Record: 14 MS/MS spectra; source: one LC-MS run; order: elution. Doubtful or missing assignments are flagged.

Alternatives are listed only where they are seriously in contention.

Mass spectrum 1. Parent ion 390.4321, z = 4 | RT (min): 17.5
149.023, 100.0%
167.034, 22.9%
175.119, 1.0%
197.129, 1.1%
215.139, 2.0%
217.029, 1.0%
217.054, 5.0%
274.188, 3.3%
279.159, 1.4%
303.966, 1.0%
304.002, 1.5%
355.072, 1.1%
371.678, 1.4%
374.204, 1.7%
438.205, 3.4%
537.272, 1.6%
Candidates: not identified

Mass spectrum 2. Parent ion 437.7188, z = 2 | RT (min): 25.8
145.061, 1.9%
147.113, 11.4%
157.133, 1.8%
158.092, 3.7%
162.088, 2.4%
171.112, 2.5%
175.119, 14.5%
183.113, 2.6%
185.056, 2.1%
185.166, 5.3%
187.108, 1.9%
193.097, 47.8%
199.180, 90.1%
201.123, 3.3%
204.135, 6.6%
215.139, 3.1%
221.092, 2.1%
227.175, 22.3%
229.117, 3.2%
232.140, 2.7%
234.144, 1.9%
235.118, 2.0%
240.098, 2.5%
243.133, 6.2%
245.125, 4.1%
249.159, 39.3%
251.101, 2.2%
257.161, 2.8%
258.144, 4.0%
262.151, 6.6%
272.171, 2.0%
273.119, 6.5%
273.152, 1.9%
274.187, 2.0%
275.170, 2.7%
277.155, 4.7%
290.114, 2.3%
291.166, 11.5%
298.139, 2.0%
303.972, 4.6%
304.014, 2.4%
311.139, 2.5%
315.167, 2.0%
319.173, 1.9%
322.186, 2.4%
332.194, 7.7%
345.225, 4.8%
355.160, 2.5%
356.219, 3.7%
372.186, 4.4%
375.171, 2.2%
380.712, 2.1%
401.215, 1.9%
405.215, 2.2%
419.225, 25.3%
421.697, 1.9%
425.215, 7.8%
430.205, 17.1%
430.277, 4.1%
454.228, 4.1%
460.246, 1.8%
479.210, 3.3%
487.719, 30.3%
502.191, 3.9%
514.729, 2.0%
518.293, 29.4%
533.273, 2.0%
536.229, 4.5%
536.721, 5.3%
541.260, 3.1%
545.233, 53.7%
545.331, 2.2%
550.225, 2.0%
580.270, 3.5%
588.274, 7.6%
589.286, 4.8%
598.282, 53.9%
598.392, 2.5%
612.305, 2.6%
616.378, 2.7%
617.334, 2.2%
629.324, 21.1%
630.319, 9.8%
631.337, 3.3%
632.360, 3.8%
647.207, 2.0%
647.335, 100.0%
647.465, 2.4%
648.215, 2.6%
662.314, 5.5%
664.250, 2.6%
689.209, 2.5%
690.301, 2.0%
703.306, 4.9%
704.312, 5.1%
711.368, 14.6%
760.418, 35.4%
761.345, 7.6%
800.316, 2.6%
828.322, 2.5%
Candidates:
#1 YLGSYSGK	almost certain
Elemental formula: C40H59N9O13 | Residues the ladder does not order: none
Assigned peaks: 147.113 is y1 | 187.108 is y2-NH3 | 204.135 is y2 | 249.159 is a2 | 273.152 is y3-H2O | 277.155 is b2 | 291.166 is y3 | 454.228 is y4 | 541.260 is y5 | 580.270 is y6-H2O | 598.282 is y6 | 711.368 is y7

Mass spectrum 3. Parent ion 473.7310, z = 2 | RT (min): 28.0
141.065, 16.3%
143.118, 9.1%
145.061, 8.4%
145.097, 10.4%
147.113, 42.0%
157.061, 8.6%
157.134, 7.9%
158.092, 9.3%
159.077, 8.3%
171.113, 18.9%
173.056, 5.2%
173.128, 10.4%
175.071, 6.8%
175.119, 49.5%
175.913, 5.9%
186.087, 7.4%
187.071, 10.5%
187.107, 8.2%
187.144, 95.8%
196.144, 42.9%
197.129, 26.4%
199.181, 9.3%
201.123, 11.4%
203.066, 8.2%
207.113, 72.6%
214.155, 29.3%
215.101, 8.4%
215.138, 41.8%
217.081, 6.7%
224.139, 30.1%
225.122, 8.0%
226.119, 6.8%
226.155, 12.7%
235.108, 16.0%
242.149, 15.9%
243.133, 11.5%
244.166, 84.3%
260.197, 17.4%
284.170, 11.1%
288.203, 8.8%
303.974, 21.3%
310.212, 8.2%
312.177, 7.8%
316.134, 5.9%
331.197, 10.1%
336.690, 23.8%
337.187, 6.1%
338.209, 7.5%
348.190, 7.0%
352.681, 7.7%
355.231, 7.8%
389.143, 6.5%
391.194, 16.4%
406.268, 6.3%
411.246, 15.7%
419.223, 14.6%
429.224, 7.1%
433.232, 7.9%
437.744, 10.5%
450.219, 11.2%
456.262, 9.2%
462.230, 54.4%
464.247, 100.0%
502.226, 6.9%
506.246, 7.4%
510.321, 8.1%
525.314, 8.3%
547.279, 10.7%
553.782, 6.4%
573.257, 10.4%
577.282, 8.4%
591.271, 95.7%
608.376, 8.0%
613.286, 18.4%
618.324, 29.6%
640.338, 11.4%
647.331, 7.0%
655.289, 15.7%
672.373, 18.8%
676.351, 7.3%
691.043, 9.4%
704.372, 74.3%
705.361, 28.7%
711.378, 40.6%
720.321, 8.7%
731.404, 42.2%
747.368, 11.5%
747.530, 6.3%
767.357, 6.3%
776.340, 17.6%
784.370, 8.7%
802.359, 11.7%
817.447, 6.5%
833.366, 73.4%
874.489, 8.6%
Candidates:
#1 IGYYDSTK	more likely than not
Assigned peaks: 143.118 is a2 | 147.113 is y1 | 171.113 is b2 | 450.219 is y4 | 613.286 is y5 | 776.340 is y6 | 833.366 is y7

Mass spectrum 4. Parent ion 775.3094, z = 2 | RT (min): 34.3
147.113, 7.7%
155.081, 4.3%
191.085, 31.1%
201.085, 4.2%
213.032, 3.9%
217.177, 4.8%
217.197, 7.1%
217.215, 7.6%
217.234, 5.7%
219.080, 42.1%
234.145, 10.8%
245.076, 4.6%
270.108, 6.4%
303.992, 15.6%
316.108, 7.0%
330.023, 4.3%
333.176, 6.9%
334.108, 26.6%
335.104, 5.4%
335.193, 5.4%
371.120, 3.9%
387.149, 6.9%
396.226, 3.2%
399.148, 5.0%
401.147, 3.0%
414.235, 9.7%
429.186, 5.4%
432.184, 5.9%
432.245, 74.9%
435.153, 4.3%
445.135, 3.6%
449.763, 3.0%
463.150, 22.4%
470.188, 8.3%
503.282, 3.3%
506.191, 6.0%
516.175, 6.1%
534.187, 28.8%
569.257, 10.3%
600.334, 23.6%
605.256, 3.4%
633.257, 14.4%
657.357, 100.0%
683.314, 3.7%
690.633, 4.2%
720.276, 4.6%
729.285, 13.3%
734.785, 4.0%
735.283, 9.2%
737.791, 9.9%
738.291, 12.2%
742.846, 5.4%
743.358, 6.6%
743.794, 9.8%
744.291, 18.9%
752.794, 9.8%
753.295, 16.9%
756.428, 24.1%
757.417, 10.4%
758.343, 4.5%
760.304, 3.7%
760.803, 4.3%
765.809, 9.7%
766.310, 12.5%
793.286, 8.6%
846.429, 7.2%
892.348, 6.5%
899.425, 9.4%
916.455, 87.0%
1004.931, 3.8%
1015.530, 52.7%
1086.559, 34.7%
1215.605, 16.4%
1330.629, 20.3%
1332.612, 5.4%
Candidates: unknown

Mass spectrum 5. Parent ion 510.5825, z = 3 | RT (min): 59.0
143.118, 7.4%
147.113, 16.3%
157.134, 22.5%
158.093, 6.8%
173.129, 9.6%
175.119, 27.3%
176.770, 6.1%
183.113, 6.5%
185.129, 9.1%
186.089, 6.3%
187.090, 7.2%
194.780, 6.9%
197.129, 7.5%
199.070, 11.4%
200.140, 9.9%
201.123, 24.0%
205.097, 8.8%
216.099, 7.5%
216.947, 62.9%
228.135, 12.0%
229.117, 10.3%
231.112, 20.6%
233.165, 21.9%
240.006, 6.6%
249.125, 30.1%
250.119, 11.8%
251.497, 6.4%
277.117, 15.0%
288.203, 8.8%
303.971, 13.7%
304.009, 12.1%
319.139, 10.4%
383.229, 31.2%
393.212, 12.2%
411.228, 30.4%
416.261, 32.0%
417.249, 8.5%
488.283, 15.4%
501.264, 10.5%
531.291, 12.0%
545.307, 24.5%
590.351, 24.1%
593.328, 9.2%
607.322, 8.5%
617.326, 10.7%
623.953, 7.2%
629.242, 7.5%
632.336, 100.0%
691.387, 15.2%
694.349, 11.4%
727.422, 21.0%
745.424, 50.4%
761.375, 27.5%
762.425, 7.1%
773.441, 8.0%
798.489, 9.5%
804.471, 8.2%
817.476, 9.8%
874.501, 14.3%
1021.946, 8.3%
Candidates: no peptide assigned

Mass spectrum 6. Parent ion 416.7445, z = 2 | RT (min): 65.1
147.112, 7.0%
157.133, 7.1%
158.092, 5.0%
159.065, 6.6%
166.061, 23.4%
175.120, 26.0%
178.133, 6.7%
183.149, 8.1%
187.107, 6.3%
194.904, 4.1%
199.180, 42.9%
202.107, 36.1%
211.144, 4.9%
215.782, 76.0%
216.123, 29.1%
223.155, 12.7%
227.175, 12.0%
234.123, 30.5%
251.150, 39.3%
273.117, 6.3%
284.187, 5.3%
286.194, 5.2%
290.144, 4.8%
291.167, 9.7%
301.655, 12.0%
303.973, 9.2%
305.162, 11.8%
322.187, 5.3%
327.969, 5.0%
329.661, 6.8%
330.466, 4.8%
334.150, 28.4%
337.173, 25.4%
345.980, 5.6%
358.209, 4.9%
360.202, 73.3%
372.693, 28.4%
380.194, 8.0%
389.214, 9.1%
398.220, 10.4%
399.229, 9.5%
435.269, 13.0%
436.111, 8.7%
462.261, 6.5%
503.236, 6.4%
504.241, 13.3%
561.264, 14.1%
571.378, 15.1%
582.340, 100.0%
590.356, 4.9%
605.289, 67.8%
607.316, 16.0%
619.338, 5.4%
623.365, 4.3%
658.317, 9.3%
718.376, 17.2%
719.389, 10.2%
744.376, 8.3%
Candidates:
#1 LHAPPAAR	about even
Assigned peaks: 158.092 is y1-NH3 | 175.120 is y1 | 223.155 is a2 | 251.150 is b2 | 322.187 is b3 | 360.202 is y7++ | 582.340 is y6 | 719.389 is y7

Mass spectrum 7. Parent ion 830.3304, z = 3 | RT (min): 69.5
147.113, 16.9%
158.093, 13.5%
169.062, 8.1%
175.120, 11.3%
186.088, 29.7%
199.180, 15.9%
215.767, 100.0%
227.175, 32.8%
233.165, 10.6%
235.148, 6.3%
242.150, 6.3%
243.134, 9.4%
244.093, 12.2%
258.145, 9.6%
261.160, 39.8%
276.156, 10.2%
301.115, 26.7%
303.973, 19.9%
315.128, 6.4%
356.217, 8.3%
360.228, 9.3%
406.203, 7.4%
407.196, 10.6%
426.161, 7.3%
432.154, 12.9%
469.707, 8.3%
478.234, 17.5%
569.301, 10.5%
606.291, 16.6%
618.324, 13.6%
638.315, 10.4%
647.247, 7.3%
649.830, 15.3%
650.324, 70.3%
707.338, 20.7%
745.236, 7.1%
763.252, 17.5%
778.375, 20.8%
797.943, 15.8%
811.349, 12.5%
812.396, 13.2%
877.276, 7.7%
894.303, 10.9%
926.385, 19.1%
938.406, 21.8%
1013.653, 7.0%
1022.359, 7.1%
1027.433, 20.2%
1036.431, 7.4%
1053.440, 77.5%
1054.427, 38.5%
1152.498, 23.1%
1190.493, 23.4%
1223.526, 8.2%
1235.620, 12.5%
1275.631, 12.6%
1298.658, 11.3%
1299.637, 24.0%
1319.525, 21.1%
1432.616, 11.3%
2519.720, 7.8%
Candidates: none found
A peptide near this m/z would explain some peaks: NADMSEDMQQDAVDC(cam)ATQAMEK, charge 3, m/z 829.99; its peaks: 147.113 is y1 | 186.088 is b2 | 276.156 is y2 | 301.115 is b3 | 407.196 is y3 | 432.154 is b4 | 478.234 is y4 | 606.291 is y5 | 707.338 is y6 | 763.252 is b7 | 778.375 is y7 | 894.303 is b8 | 938.406 is y8 | 1022.359 is b9 | 1053.440 is y9 | 1152.498 is y10

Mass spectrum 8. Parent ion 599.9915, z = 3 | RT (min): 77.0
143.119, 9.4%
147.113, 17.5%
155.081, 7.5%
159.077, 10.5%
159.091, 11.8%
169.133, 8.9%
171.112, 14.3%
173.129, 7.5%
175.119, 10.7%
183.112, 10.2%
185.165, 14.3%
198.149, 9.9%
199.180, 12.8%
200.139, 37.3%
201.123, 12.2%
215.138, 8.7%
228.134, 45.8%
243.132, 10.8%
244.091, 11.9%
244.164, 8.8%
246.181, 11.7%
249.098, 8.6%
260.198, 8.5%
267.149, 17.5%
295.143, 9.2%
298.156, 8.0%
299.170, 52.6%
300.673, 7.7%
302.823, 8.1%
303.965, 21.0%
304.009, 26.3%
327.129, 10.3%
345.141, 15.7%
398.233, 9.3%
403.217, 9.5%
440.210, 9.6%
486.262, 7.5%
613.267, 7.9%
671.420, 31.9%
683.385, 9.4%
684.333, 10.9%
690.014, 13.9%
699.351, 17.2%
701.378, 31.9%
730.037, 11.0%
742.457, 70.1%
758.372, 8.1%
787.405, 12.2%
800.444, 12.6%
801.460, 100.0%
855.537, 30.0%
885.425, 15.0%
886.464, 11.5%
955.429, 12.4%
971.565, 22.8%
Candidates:
#1 WKPVGMADLVTPEQVK	highly likely
Elemental formula: C82H132N20O23S | Residues the ladder does not order: W1-M6, A7-D8, P12-Q14
Assigned peaks: 147.113 is y1 | 159.091 is imm W | 246.181 is y2 | 298.156 is b2-NH3 | 300.673 is y5++ | 486.262 is y4-NH3 | 683.385 is y6-H2O | 699.351 is b6 | 701.378 is y6 | 800.444 is y7 | 885.425 is b8

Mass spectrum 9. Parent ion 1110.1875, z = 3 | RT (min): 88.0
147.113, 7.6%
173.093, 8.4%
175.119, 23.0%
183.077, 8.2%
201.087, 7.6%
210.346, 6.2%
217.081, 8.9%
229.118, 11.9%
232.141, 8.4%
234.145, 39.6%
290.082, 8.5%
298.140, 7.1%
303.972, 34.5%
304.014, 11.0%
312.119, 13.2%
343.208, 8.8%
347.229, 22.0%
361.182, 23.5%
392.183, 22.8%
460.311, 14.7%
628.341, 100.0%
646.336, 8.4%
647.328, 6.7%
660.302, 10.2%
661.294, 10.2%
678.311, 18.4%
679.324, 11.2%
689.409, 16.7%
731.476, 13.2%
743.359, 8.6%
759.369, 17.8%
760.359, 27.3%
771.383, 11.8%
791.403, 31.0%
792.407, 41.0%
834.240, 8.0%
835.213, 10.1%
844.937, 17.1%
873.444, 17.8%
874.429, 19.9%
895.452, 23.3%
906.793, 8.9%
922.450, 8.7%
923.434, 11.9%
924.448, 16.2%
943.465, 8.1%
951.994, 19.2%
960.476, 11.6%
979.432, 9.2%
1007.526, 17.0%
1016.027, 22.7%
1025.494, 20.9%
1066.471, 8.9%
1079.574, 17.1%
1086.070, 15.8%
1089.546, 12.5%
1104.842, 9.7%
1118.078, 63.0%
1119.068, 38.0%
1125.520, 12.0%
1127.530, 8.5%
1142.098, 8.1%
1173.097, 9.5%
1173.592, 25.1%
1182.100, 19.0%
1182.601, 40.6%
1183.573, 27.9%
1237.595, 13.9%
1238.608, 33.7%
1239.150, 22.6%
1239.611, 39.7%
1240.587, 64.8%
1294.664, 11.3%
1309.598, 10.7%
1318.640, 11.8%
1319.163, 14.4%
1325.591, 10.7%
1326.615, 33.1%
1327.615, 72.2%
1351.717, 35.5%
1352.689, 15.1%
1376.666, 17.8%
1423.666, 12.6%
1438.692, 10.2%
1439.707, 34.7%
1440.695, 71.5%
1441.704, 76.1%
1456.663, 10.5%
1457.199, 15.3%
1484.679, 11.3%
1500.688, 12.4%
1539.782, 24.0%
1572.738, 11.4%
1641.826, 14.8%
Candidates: unknown

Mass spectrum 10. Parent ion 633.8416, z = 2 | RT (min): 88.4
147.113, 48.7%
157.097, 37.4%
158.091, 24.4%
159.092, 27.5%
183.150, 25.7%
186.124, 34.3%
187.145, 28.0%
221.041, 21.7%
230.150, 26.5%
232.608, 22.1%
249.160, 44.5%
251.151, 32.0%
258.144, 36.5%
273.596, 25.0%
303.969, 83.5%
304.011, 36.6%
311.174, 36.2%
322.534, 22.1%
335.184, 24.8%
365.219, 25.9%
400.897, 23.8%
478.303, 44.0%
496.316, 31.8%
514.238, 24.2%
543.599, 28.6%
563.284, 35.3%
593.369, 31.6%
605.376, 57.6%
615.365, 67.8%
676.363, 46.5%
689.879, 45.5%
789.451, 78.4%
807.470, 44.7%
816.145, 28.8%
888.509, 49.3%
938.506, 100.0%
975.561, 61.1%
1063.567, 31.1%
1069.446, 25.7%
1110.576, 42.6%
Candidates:
#1 GAYSVLLETWK	highly likely
Elemental formula: C60H91N13O17 | Residues the ladder does not order: G1-Y3, E8-W10
Assigned peaks: 147.113 is y1 | 159.092 is imm W | 563.284 is y4 | 676.363 is y5 | 789.451 is y6 | 888.509 is y7 | 975.561 is y8

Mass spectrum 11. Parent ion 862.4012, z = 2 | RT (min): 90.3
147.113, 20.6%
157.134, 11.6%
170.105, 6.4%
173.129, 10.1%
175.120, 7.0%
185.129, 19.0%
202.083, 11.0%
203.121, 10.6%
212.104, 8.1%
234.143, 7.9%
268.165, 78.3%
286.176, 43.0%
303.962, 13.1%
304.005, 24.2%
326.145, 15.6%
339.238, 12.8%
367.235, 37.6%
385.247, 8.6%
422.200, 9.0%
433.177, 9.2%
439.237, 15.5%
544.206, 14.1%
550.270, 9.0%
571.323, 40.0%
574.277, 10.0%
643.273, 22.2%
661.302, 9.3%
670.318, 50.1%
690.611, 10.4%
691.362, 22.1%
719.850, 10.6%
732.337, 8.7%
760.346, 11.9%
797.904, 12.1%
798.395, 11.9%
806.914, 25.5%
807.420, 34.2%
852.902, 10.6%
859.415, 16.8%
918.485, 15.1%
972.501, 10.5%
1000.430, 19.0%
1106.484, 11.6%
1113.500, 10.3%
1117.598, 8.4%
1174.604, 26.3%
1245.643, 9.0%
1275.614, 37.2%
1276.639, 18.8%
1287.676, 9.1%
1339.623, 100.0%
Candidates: unidentified

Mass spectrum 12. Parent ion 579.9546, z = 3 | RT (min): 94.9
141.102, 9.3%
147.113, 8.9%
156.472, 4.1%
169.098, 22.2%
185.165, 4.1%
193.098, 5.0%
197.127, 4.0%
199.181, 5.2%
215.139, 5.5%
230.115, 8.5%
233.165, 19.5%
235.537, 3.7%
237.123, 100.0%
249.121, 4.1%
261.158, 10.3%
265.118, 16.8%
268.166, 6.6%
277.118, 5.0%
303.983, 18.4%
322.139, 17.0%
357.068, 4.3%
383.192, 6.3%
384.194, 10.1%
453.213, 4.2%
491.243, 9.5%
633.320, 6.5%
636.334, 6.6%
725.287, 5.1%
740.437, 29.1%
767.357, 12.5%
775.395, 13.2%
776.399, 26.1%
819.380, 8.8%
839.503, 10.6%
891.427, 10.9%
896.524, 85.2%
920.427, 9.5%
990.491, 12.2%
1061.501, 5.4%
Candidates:
#1 LFELDSLTGEWHYK	highly likely
Elemental formula: C82H116N18O24 | Residues the ladder does not order: L1-F2, E3-L7, G9-E10, W11-Y13
Assigned peaks: 147.113 is y1 | 233.165 is a2 | 261.158 is b2 | 633.320 is y4 | 819.380 is y6 | 920.427 is y7
Apparently also in the isolation window: TYGVSFFLVK, charge 2, m/z 580.82; its peaks: 265.118 is b2 | 322.139 is b3 | 740.437 is y6 | 839.503 is y7 | 896.524 is y8

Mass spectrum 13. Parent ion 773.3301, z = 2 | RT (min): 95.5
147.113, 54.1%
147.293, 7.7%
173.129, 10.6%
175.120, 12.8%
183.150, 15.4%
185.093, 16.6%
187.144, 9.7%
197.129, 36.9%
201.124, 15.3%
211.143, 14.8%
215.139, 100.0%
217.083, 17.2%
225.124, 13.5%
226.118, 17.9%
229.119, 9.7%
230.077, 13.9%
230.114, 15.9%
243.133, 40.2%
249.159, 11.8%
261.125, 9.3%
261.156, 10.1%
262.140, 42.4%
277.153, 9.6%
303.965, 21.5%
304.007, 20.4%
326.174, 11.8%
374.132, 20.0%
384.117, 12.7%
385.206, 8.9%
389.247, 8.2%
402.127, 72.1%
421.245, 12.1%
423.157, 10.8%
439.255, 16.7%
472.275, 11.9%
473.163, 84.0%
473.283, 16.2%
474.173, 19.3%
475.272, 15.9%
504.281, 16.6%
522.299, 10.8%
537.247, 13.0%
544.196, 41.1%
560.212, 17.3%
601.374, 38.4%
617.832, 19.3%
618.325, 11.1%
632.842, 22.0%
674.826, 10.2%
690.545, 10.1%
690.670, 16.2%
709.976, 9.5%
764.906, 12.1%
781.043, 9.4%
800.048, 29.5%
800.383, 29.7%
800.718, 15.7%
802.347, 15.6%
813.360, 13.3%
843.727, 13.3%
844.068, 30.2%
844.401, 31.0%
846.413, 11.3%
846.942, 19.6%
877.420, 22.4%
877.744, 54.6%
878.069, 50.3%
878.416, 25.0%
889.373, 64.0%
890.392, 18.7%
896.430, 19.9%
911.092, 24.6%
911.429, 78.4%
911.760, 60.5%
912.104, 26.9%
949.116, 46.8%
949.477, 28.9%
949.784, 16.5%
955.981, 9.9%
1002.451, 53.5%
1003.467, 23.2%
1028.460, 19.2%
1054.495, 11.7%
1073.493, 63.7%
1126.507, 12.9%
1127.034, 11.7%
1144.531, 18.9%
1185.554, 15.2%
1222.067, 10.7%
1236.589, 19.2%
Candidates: not identified

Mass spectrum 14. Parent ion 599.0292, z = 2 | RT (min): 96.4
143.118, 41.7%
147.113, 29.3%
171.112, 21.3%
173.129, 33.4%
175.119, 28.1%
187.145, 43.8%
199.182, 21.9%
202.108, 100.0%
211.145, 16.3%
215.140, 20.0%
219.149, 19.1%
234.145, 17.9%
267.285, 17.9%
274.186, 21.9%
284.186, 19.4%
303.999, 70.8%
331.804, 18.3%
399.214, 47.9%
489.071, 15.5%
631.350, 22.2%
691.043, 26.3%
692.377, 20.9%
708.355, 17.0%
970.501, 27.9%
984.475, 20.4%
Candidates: no peptide assigned

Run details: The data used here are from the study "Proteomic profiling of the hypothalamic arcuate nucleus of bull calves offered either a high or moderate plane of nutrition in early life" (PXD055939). Material from Bos taurus was analysed. Experimental condition: material: hypothalamic arcuate nucleus. Peptides were produced with trypsin as the protease. The mass spectrometer used was Q Exactive HF, with HCD as the fragmentation method.